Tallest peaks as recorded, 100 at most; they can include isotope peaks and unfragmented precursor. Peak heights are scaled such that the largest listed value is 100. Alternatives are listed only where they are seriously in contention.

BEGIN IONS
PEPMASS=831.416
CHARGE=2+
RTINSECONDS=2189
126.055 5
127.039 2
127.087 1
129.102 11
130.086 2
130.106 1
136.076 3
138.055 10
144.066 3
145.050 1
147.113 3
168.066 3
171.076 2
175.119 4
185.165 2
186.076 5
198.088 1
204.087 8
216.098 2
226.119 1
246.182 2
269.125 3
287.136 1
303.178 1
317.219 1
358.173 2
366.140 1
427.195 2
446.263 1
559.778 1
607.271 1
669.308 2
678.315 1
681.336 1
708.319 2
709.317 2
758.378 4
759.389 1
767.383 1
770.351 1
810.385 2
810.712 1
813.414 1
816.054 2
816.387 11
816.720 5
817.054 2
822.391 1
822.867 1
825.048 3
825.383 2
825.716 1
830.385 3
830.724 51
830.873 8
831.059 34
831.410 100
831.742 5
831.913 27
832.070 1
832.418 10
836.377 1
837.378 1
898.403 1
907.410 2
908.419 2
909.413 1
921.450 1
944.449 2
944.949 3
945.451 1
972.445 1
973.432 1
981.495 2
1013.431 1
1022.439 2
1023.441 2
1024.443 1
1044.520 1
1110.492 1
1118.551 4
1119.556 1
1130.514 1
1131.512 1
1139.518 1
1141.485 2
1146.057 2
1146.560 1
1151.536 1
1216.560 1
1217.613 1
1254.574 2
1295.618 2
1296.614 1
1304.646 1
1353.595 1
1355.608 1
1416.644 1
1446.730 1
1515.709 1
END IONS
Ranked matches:
1. (cam)-ASAASVHYEKDEAVK | 80%
Explained peaks:
129.102,y_1-H2O
130.086,y_1-NH3
130.106,y_1-H2O isotope
136.076,imm. Y
147.113,y_1
198.088,b_2-H2O
216.098,b_2
246.182,y_2
269.125,b_3-H2O
287.136,b_3
317.219,y_3
358.173,b_4
427.195,b_5-H2O
446.263,y_4
559.778,y_9^2+
681.336,b_7
758.378,y_14-H2O^2+
767.383,y_14^2+
831.410,prec^2+
831.913,prec^2+ isotope
832.418,prec^2+ 2nd isotope
945.451,a_9
973.432,b_9
981.495,y_8
1118.551,y_9
1119.556,y_9 isotope
1216.560,b_11
1217.613,y_10
1304.646,y_11
1416.644,b_13
1446.730,y_13
1515.709,b_14

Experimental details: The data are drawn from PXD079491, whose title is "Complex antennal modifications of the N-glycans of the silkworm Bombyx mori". The biological source of the sample is Bombyx mori. Recorded for this sample: extract: HILIC glycopeptide enrichment, trypsin in-solution digest. Proteins were cut into peptides with trypsin. Mass spectrometer: Q Exactive HF. Fragmentation method: HCD.